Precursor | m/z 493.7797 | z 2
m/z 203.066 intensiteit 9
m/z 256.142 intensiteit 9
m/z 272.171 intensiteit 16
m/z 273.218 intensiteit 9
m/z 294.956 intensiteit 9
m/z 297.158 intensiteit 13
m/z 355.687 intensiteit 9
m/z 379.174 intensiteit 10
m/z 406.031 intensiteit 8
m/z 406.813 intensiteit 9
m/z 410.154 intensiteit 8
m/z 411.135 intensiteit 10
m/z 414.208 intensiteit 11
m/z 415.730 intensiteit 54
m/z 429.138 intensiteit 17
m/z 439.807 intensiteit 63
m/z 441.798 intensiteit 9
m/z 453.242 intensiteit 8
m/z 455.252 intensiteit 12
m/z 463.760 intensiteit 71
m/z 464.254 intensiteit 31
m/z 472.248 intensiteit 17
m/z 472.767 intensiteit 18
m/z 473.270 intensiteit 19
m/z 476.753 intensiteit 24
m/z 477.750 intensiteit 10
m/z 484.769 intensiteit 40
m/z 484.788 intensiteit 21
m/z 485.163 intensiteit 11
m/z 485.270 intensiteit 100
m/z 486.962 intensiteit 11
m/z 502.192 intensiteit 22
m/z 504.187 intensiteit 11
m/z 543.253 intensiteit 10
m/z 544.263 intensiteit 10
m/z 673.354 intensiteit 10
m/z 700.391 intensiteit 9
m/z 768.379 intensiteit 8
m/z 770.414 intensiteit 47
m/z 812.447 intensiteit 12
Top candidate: RQEELRR, probability 90%
Elemental formula: C39H71N17O13
Monoisotopic mass: 985.5417 Da
Precursor error: +3.2 ppm
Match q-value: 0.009
Observed mass: 985.545 Da
Residues the ladder does not order: Q2-E3, L5-R6
Ion assignments: 414.208 (b3) | 415.730 (y6^2+) | 484.769 (precursor-H2O^2+) | 485.270 (precursor-NH3^2+) | 543.253 (b4) | 812.447 (b6)

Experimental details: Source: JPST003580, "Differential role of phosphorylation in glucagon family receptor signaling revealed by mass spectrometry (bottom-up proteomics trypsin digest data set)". The analysed material came from Homo sapiens. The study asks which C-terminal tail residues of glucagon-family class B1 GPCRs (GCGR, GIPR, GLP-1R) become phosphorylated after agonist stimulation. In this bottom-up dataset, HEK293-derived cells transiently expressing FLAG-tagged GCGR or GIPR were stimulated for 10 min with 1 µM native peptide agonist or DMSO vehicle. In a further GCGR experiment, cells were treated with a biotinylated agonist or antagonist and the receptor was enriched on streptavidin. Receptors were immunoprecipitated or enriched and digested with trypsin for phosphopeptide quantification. Sample conditions: strain: FreeStyle 293-F; material: cells; treatment: biotinylated GCGR antagonist; dose: 1 µM; time: 10 min. The enzyme used for digestion was trypsin.